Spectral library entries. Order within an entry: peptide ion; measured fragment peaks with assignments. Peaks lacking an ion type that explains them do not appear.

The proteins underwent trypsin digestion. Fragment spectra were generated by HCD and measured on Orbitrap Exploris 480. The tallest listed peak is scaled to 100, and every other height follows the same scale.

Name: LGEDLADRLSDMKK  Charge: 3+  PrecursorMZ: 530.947
101.108 (1) = imm(K)
102.056 (5) = imm(E)
104.054 (4) = imm(M)
129.103 (43) = y1-H2O
130.087 (9) = y1-NH3
143.119 (10) = a2
147.114 (17) = y1
159.077 (2) = internal-GE-CO
171.114 (18) = b2
187.073 (4) = internal-GE
201.126 (3) = internal-LS
229.120 (1) = internal-DL
245.080 (1) = internal-ED
257.200 (1) = y2-H2O
260.145 (4) = internal-MK
272.163 (3) = a3
275.209 (6) = y2
300.158 (4) = b3
302.100 (7) = internal-GED
406.251 (17) = y3
415.186 (5) = b4
439.250 (3) = y7++
496.764 (3) = y8++
580.313 (1) = y10-NH3++
588.828 (16) = y10++
608.309 (2) = y5
637.335 (3) = y11-H2O++
637.824 (2) = y11-NH3++
638.327 (2) = y11-NH3++ 13C
646.340 (18) = y11++
701.858 (4) = y12-H2O++
710.863 (25) = y12++
730.369 (11) = y13-H2O++
739.374 (100) = y13++
877.493 (3) = y7
992.525 (1) = y8
1063.564 (2) = y9
Estimated confidence: 99%

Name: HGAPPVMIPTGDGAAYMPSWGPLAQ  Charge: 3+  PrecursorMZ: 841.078
104.053 (10) = imm(M)
110.072 (10) = imm(H)
130.051 (11) = y1-NH3
136.077 (34) = imm(Y)
147.077 (32) = y1
159.093 (13) = imm(W)
195.088 (10) = b2
211.145 (8) = internal-IP
218.116 (19) = y2
268.167 (8) = internal-GPL
371.160 (13) = internal-PTGD
428.183 (16) = internal-PTGDG
428.253 (19) = y4
485.275 (16) = y5
538.310 (12) = internal-PPVMI
559.304 (12) = b6
615.802 (12) = b13++
638.338 (11) = internal-PSWGPL
651.326 (12) = b14++
671.361 (12) = y6
690.345 (34) = b7
803.427 (100) = b8
855.442 (41) = y8
1301.619 (12) = b14
1372.695 (15) = b15
1535.715 (8) = b16
Estimated confidence: 99%

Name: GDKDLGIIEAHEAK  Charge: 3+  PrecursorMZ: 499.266
102.056 (18) = imm(E)
110.072 (13) = imm(H)
129.103 (69) = y1-H2O
130.087 (10) = y1-NH3
147.114 (15) = y1
201.125 (12) = y2-NH3
218.151 (14) = y2
278.149 (13) = y5++
333.667 (14) = y6-H2O++
342.670 (8) = y6++
347.194 (8) = y3
399.214 (28) = y7++
416.179 (18) = b4
484.257 (41) = y4
529.264 (14) = b5
555.294 (54) = y5
568.280 (9) = b6-H2O
586.287 (63) = b6
666.322 (23) = y6-H2O
671.375 (11) = a7
684.335 (100) = y6
699.373 (71) = b7
797.417 (52) = y7
812.456 (12) = b8
Estimated confidence: 99%

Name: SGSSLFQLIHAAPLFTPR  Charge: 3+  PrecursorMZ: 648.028
110.072 (14) = imm(H)
117.067 (18) = a2
120.082 (46) = imm(F)
145.062 (42) = b2
232.094 (21) = b3
255.147 (13) = y2-NH3
260.648 (11) = y4++
272.173 (12) = y2
276.135 (25) = internal-FQ
301.116 (24) = b4-H2O
389.222 (42) = internal-LFQ
414.197 (15) = b5-H2O
502.306 (12) = internal-LFQL
505.286 (55) = y9++
520.287 (18) = y4
561.835 (12) = y10++
673.398 (16) = y12-H2O++
682.401 (27) = y12++
730.430 (100) = y6
755.935 (70) = y13++
801.465 (44) = y7
812.477 (27) = y14++
855.996 (31) = y15++
872.498 (69) = y8
899.506 (22) = y16++
1009.572 (84) = y9
1122.650 (21) = y10
1235.733 (13) = y11
Estimated confidence: 99%